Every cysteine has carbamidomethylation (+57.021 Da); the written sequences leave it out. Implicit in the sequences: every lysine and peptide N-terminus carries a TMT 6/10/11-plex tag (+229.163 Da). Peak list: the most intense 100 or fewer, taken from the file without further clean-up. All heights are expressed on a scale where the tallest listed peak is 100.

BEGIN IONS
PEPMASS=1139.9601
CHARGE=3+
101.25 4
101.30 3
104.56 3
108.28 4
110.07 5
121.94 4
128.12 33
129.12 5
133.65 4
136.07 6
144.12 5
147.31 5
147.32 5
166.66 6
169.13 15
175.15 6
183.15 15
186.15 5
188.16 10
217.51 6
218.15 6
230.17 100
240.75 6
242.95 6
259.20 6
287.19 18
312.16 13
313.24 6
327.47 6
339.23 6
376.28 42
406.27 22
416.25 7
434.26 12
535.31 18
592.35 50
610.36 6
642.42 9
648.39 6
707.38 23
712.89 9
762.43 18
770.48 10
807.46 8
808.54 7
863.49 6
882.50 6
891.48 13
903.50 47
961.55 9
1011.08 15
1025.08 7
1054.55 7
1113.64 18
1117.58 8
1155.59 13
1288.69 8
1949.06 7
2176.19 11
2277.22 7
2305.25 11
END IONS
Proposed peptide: GFTINEYTIRPLGVTGVAGEPLPVDSEK
Probability correct: 99%
Formula: C149[13C]8H251N35[15N]2O47
Calculated mass: 3416.8597 Da
Precursor mass error: -0.4 ppm
Share of listed intensity explained: 67%
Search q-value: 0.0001
Protein match: DNA polymerase beta (POLB, P06746)
Precursor neutral mass: 3416.858 Da
Order taken from the database: I9-R10, P11-G16, V17-G19, P21-L22, P23-V24, S26-E27
Marked peaks: 128.12: reporter, 230.17: intact tag, 259.20: a_1, 287.19: b_1, 312.16: int PVD, 376.28: y_1, 406.27: a_2, 416.25: b_2-H2O, 434.26: b_2, 535.31: b_3, 592.35: y_3, 648.39: b_4, 707.38: y_4, 712.89: b_10(2+), 762.43: b_5, 863.49: a_6, 891.48: b_6, 903.50: y_6, 1054.55: b_7, 1113.64: y_8, 1155.59: b_8, 1949.06: b_16, 2176.19: b_19, 2305.25: b_20

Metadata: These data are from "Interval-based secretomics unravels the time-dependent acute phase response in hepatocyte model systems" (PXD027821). The sample was prepared from Homo sapiens. Conditions of this sample: material: secretome (cell culture supernatant). The proteins underwent trypsin digestion. The instrument used was Q Exactive.